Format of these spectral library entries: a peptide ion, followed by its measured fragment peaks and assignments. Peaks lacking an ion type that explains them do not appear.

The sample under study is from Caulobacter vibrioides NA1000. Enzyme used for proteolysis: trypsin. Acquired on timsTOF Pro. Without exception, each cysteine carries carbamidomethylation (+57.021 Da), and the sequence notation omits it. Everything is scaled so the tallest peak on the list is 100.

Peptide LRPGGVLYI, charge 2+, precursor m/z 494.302
253.168 6 b2-17
295.160 17 y2
424.272 4 b4
481.283 5 b5
552.366 31 a6
580.356 45 b6
665.442 55 a7
693.443 100 b7
856.505 42 b8
Probability correct: 0.95